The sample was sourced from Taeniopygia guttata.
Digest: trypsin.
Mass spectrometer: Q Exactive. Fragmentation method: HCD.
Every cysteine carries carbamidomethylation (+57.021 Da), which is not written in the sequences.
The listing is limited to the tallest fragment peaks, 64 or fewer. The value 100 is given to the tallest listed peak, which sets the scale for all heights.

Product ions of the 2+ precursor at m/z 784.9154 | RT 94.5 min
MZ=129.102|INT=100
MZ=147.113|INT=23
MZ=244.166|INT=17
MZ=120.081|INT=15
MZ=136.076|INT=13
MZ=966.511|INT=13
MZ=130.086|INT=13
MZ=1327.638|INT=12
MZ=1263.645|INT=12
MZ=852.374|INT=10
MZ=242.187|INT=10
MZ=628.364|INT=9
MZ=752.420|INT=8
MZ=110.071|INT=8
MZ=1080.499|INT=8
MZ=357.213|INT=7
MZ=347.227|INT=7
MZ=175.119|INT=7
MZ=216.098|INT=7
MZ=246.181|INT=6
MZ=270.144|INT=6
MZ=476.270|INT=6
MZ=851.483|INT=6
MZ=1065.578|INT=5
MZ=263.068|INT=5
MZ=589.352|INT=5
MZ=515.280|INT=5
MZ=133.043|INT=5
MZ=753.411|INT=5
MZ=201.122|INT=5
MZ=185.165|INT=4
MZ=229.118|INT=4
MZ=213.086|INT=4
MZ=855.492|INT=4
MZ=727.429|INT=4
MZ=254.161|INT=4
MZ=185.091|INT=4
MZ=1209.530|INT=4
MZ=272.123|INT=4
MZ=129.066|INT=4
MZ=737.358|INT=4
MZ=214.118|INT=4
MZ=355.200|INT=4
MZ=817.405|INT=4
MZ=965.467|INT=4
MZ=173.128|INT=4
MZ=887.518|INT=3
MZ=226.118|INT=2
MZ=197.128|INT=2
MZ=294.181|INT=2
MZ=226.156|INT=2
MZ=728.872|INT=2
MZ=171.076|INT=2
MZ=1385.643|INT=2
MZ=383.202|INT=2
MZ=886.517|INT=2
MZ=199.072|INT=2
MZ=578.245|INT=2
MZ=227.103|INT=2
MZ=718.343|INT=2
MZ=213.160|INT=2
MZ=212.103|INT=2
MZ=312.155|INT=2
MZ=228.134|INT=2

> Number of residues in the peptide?
13 amino acid residues.

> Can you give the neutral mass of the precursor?
Result 1567.816 Da; calc: (m/z − 1.00728) × 2.

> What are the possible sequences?
LKDM[Oxidation]VDVYLETVK (prob. 0.99)

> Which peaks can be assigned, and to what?
y1-18	129.102
y1-17	130.086
Imm-Y	136.076
y1	147.113
b2	242.187
y2	246.181
y3	347.227
b3	357.213
y4	476.270
y5	589.352
b6	718.343
y6	752.420
b7-64	753.411
b7	817.405
y7	851.483
y8	966.511
y9	1065.578
y11-64	1263.645
y11	1327.638
Likely also present: RPEPEQDLDECEQVLAAEPK, 3+, precursor 785.04. Ions: y2 244.166, b2 254.161, b3 383.202, y5 515.280, y6 628.364, y7 727.429, b6 737.358, y8 855.492, b8 965.467, b9 1080.499, b10 1209.530